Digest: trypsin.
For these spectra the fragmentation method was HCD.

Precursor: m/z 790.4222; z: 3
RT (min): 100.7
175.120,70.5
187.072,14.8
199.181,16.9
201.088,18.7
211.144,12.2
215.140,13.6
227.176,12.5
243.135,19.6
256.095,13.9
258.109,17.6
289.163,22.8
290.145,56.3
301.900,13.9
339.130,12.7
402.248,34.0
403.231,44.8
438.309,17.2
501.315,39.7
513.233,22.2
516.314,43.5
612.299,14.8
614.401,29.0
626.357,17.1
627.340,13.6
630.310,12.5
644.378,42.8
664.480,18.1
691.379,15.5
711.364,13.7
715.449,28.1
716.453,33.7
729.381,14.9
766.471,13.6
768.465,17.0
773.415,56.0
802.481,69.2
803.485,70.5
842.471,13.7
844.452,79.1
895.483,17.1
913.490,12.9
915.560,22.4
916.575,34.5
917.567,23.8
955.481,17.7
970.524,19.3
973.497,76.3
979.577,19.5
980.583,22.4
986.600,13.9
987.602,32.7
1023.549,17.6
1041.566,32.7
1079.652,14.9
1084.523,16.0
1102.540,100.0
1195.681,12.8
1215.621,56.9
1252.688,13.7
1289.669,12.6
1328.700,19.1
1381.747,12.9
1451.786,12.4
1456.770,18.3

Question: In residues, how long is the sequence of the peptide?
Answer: 23 residues in total.

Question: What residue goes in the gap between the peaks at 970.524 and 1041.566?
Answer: They sit 71.042 apart, and that matches alanine (A) (residue mass 71.037).

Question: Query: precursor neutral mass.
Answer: It is 2368.245 Da, since (m/z − 1.00728) × 3 gives that value.

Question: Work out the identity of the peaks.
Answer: 175.120 y1 +R; 290.145 y2 +D; 403.231 y3 +L; 516.314 y4 +L; 644.378 y5 +Q; 773.415 y6 +E; 844.452 y7 +A; 973.497 y8 +E; 1102.540 y9 +E; 1215.621 y10 +L; 1328.700 y11 +L; 1456.770 y13 +GA; 630.310 b7; 729.381 b8 +V; 842.471 b9 +L; 913.490 b10 +A; 970.524 b11 +G; 1041.566 b12 +A; 626.357 y5-H2O; 627.340 y5-NH3; 955.481 y8-H2O; 1084.523 y9-H2O; 1381.747 y12-H2O; 691.379 y12-H2O(2+); 256.095 b3-H2O; 513.233 b6-H2O; 612.299 b7-H2O; 711.364 b8-H2O; 895.483 b10-H2O; 1023.549 b12-H2O; 199.181 LL-CO internal; 201.088 EA internal; 215.140 LE-CO internal; 227.176 LL internal; 243.135 LE internal; 258.109 EQ internal

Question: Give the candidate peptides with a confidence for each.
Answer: DGTTGVVVLAGALLEEAEQLLDR
Match probability: 99%

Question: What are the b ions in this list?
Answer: b7, b8, b9, b10, b11 and b12.